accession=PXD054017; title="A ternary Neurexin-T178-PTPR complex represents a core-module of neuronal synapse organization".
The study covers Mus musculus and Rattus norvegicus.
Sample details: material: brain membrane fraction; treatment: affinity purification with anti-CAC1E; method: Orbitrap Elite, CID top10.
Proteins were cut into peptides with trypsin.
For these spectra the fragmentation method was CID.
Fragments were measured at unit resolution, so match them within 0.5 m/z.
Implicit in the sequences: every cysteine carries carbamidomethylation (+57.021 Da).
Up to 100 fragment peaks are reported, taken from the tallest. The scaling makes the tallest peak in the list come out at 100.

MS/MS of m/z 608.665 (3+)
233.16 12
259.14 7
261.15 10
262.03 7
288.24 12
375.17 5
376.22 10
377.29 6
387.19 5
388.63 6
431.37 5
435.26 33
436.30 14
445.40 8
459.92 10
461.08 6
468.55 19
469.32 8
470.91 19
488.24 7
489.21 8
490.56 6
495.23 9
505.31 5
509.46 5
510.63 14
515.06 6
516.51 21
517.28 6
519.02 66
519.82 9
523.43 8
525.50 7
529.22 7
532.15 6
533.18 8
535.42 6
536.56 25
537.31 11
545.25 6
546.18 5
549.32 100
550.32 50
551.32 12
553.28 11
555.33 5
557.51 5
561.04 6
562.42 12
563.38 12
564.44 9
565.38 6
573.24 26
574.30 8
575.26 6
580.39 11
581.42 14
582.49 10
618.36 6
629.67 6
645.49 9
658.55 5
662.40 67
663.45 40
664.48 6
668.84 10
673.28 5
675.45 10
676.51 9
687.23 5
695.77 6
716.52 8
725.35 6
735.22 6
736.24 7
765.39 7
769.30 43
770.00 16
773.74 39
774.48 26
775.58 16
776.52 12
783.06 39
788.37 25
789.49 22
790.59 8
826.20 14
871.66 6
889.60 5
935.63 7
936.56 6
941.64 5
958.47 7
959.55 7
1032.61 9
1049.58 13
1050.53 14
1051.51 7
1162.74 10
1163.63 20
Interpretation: FIDLEGLTCLLNFLR (confidence 0.99)
Mods: only the fixed ones; Molecular formula: C84H134N20O23S; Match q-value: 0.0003; Species: Mus musculus; Order not shown by the fragments: F1-I2, L14-R15
Assigned peaks: 549.32 -> y4; 662.40 -> y5; 519.02 -> y8²⁺; 769.30 -> b13²⁺; 435.26 -> y3; 788.37 -> b7; 468.55 -> y7²⁺; 1049.58 -> b9; 288.24 -> y2; 233.16 -> a2; 261.15 -> b2; 675.45 -> b6; 668.84 -> y11²⁺; 376.22 -> b3; 445.40 -> b8²⁺; 489.21 -> b4; 935.63 -> y7; 618.36 -> b5; 889.60 -> b8